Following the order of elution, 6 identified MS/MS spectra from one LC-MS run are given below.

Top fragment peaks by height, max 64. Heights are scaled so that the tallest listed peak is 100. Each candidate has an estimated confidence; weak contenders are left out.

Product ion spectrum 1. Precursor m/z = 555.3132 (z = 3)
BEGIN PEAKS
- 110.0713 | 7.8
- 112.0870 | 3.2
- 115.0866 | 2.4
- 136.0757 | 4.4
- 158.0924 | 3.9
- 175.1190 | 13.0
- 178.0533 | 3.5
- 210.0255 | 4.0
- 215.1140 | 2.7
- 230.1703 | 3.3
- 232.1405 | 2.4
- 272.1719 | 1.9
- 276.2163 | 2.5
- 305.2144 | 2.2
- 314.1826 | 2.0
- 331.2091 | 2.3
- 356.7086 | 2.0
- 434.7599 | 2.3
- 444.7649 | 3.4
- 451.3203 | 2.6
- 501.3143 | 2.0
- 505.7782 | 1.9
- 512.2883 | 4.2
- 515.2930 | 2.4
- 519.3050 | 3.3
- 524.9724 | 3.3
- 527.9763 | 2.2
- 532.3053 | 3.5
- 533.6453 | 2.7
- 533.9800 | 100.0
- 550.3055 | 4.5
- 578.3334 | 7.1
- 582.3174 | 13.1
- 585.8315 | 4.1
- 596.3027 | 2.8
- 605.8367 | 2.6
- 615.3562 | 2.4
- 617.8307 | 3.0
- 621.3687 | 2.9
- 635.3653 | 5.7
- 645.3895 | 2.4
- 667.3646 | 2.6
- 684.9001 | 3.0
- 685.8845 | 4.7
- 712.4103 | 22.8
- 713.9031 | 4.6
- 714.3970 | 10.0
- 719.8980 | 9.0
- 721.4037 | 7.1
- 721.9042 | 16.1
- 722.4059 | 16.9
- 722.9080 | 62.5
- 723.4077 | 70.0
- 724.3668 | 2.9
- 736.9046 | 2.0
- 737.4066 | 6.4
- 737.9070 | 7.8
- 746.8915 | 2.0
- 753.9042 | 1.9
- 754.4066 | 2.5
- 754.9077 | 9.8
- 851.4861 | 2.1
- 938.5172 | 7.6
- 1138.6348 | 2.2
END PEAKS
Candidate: [TMTpro]-GM[Oxidation]SISRPNAVVGR, probability 99%
Share of listed intensity explained: 40%
Explained peaks: 175.1190 = y1; 232.1405 = y2; 331.2091 = y3; 501.3143 = y5; 615.3562 = y6; 712.4103 = y7; 356.7086 = y7++; 434.7599 = y8++; 578.3334 = y11++; 596.3027 = b3; 582.3174 = b8++; 617.8307 = b9++; 667.3646 = b10++; 158.0924 = y1-NH3; 215.1140 = y2-NH3; 314.1826 = y3-NH3; 851.4861 = y8-NH3; 938.5172 = y9-NH3; 1138.6348 = y11-NH3; 532.3053 = b3-CH4SO; 645.3895 = b4-CH4SO; 533.9800 = parent-CH4SO+++; 112.0870 = Imm-R-NH3; 305.2144 = intact tag

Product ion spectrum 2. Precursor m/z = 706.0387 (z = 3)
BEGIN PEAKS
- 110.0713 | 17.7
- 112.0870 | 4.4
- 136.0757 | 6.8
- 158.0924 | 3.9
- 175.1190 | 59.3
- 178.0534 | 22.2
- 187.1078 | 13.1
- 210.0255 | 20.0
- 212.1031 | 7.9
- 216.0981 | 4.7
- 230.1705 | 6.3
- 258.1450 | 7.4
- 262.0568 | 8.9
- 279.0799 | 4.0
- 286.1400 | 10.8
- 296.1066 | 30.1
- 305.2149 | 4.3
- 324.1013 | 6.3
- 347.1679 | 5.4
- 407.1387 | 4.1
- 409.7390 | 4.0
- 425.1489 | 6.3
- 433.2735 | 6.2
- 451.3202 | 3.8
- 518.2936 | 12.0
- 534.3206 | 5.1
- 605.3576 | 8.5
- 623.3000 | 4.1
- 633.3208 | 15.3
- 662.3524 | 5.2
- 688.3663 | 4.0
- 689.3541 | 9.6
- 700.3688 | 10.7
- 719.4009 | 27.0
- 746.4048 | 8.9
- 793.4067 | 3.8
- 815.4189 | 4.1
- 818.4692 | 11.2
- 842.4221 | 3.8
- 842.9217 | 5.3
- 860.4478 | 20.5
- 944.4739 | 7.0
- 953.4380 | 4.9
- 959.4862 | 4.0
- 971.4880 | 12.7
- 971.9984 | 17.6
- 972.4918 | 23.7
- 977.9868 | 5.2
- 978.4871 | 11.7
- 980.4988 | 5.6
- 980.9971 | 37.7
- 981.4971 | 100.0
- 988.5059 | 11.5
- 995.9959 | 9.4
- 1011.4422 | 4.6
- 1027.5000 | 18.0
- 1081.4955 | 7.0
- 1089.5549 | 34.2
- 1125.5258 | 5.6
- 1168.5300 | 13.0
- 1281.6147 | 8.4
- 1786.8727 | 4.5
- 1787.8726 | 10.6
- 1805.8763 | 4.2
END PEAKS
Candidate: [TMTpro]-QTANVLSGAC[Carbamidomethyl]GLHRGDR, probability 90%
Share of listed intensity explained: 29%
Explained peaks: 175.1190 = y1; 347.1679 = y3; 842.4221 = y16++; 433.2735 = b1; 534.3206 = b2; 605.3576 = b3; 719.4009 = b4; 818.4692 = b5; 158.0924 = y1-NH3; 623.3000 = y5-NH3; 793.4067 = y7-NH3; 953.4380 = y8-NH3; 1081.4955 = y10-NH3; 1168.5300 = y11-NH3; 1281.6147 = y12-NH3; 700.3688 = parent-NH3+++; 216.0981 = int. SGA; 258.1450 = int. LSG; 110.0713 = Imm-H; 112.0870 = Imm-R-NH3; 305.2149 = intact tag; 842.9217 = y16++ 13C

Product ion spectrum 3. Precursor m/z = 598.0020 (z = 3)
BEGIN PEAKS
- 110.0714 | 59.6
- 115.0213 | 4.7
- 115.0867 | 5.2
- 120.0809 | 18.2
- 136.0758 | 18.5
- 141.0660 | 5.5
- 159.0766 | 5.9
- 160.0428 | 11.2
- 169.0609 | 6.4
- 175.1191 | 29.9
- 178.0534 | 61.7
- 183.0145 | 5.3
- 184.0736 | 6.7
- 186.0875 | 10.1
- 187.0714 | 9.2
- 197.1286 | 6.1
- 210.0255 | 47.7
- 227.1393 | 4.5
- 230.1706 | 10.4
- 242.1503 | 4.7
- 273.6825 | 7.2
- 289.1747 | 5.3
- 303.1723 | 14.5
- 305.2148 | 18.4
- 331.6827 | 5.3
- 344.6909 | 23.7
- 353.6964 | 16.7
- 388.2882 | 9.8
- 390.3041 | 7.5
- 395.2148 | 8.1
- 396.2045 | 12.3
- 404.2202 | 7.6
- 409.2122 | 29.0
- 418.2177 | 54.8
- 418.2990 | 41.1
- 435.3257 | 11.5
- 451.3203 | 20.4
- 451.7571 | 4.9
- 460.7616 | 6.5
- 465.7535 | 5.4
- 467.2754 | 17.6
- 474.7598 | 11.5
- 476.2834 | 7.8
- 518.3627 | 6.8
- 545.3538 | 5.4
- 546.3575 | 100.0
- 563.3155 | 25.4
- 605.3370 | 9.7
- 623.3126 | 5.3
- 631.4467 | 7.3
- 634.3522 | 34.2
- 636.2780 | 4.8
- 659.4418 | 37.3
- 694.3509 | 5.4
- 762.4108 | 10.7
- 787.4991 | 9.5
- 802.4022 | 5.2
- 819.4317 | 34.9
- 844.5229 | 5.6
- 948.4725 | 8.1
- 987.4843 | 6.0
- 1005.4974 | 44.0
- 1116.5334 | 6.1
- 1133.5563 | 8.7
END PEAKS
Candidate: [TMTpro]-LQIQGEGQASSTIR, probability 99%
Share of listed intensity explained: 47%
Explained peaks: 175.1191 = y1; 476.2834 = y4; 563.3155 = y5; 634.3522 = y6; 762.4108 = y7; 819.4317 = y8; 948.4725 = y9; 1005.4974 = y10; 1133.5563 = y11; 418.2990 = b1; 546.3575 = b2; 659.4418 = b3; 787.4991 = b4; 844.5229 = b5; 802.4022 = y8-NH3; 987.4843 = y10-H2O; 1116.5334 = y11-NH3; 390.3041 = a1; 518.3627 = a2; 631.4467 = a3; 141.0660 = int. AS-H2O; 159.0766 = int. AS; 169.0609 = int. GE-H2O; 186.0875 = int. QG; 187.0714 = int. GE; 242.1503 = int. QI; 305.2148 = intact tag

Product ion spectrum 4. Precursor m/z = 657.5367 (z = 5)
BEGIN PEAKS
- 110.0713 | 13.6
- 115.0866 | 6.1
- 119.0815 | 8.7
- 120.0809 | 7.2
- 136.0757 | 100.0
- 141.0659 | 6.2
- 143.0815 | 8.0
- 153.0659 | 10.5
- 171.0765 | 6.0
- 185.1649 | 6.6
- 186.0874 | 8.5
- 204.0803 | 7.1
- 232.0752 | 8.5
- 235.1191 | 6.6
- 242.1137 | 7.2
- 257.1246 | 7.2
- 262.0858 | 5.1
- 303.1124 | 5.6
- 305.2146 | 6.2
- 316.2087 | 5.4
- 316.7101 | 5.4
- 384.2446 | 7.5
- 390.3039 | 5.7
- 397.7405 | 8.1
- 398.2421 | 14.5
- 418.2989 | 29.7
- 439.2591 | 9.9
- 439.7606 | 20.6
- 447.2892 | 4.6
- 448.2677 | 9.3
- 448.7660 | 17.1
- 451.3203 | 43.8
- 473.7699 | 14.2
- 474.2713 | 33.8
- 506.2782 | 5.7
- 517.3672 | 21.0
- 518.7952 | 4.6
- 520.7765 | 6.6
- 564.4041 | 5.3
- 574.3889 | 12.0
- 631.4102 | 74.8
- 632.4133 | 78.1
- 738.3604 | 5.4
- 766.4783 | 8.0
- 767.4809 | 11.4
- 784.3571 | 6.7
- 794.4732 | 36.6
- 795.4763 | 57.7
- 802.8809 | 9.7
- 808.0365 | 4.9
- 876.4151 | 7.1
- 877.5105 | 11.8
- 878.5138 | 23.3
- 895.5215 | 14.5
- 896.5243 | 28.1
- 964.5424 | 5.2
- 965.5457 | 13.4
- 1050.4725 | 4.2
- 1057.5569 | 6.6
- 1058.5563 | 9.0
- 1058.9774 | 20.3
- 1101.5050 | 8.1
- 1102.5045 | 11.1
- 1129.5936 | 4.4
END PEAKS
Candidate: [TMTpro]-AALDC[Carbamidomethyl]STSHLDEFYSDPHAVAGALK[TMTpro], probability 90%
Share of listed intensity explained: 24%
Explained peaks: 451.3203 = y1; 564.4041 = y2; 447.2892 = b2; 738.3604 = b11++; 802.8809 = b12++; 876.4151 = b13++; 1058.9774 = b16++; 784.3571 = b18+++; 808.0365 = b19+++; 110.0713 = Imm-H; 120.0809 = Imm-F; 136.0757 = Imm-Y; 305.2146 = intact tag

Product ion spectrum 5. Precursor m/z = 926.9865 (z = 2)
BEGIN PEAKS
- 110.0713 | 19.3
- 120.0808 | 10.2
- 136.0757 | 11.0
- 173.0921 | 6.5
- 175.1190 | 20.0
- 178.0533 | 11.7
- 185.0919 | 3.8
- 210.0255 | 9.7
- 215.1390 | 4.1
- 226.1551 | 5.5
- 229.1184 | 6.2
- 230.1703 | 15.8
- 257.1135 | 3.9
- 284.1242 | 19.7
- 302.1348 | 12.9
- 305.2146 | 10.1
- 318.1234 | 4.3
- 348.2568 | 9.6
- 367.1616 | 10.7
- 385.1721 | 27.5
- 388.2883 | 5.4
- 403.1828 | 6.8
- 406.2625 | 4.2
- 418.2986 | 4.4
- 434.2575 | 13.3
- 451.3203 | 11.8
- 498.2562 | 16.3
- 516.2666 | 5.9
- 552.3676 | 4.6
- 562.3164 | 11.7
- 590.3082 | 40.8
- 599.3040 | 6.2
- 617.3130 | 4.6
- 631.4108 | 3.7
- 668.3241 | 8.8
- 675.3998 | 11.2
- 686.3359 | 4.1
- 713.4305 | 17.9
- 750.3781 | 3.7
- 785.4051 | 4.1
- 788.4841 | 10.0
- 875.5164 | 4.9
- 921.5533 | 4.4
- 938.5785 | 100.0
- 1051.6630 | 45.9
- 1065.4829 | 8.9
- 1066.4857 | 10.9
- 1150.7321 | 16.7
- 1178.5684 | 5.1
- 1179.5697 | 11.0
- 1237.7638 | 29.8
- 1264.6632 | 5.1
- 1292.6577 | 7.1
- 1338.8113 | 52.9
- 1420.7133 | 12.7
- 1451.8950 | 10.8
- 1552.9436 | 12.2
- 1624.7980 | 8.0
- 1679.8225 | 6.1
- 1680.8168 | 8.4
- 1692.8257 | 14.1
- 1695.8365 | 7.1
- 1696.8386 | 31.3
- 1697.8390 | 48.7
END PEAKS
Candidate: [TMTpro]-EQLLSIC[Carbamidomethyl]DAALC[Carbamidomethyl]R, probability 99%
Share of listed intensity explained: 18%
Explained peaks: 175.1190 = y1; 590.3082 = y5; 1065.4829 = y9; 1178.5684 = y10; 434.2575 = b1; 562.3164 = b2; 675.3998 = b3; 788.4841 = b4; 875.5164 = b5; 318.1234 = y2-NH3; 406.2625 = a1; 305.2146 = intact tag; 1066.4857 = y9 13C

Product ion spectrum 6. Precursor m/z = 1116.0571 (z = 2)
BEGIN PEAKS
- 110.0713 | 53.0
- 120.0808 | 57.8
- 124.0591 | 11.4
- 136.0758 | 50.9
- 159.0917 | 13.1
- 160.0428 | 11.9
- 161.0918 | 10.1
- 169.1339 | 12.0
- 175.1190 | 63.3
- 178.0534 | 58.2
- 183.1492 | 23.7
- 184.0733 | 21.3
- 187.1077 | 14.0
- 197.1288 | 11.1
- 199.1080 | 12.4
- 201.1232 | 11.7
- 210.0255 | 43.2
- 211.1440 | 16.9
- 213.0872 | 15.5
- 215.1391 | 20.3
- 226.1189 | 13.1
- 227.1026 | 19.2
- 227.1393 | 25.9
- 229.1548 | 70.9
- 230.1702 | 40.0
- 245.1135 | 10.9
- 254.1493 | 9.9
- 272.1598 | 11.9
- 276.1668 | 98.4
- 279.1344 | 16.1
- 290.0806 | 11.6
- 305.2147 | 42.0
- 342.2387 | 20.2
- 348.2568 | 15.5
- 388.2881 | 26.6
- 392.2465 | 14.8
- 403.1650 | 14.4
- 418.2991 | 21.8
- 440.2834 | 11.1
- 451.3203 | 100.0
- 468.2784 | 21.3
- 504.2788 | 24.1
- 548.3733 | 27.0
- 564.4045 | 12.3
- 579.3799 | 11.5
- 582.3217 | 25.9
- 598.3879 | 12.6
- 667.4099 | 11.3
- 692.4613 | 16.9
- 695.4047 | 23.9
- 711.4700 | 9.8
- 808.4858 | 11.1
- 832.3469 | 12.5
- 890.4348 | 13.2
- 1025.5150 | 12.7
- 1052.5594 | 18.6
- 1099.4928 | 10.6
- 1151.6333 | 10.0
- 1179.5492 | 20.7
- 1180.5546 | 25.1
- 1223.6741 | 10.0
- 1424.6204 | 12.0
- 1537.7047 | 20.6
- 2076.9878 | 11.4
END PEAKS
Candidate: [TMTpro]-YNILEDVAVC[Carbamidomethyl]MDLDTR, probability 99%
Share of listed intensity explained: 30%
Explained peaks: 175.1190 = y1; 276.1668 = y2; 504.2788 = y4; 1179.5492 = y10; 468.2784 = b1; 582.3217 = b2; 695.4047 = b3; 808.4858 = b4; 1052.5594 = b6; 1151.6333 = b7; 440.2834 = a1; 667.4099 = a3; 136.0758 = Imm-Y; 305.2147 = intact tag; 1180.5546 = y10 13C

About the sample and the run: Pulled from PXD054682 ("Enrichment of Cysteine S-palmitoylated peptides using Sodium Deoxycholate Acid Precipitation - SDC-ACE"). The study covers Acyrthosiphon pisum and Mus musculus. The sample: material: tissue membrane protein fraction (pooled TMT mix of six tissues); tmt channels: kidney, heart, brain, liver, brown adipose tissue, white adipose tissue (2 replicates each), tissue mixture; extract: SDC-ACE enriched de-palmitoylated peptides; method: TMTpro labelling, high pH RP fractionation, Orbitrap Exploris 480, HCD; fraction: high pH fraction 05. Proteolytic enzyme: trypsin. Which fragmentation method? HCD.